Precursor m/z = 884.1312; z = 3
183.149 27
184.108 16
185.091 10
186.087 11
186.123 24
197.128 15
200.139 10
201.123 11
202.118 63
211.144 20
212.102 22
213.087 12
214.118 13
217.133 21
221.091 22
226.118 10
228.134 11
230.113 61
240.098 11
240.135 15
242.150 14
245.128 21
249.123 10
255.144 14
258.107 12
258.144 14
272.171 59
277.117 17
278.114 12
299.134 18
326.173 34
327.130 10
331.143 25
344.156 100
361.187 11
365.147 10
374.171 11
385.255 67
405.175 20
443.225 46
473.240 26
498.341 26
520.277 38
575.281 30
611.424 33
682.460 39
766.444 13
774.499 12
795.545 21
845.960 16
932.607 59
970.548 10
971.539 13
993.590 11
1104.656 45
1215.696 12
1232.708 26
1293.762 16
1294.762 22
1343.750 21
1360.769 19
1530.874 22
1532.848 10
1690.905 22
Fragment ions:
* 272.17 = y2+ +PR
* 385.26 = y3+ +L
* 498.34 = y4+ +I
* 611.42 = y5+ +L
* 682.46 = y6+ +A
* 795.55 = y7+ +L
* 932.61 = y8+ +H
* 1104.66 = y10+ +GD
* 1232.71 = y11+ +Q
* 1360.77 = y12+ +Q
* 1530.87 = y14+ +GL
* 1690.91 = y15+ +C[Carbamidomethyl]
* 845.96 = y15++
* 230.11 = b2+ +[Carbamidomethyl]-TA
* 344.16 = b3+ +N
* 443.23 = b4+ +V
* 255.14 = y2-NH3+
* 1343.75 = y12-NH3+
* 212.10 = b2-H2O+
* 327.13 = b3-NH3+
* 202.12 = a2+
* 183.15 = LP-CO internal
* 186.09 = AN internal
* 186.12 = NV-CO internal
* 211.14 = LP internal
* 214.12 = NV internal
* 240.10 = EQ-H2O internal
* 242.15 = QI internal
* 249.12 = FE-CO internal
* 258.11 = EQ internal
* 277.12 = FE internal
* 331.14 = IC[Carbamidomethyl]G internal
* 361.19 = NVF internal
* 405.18 = FEQ internal
Assignment: [Carbamidomethyl]-TANVFEQIC[Carbamidomethyl]GLQQGDHLALILPR - 70%

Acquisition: Sample conditions: genotype: wild type. The protein sample was treated with trypsin for digestion. Fragment ions were generated by HCD.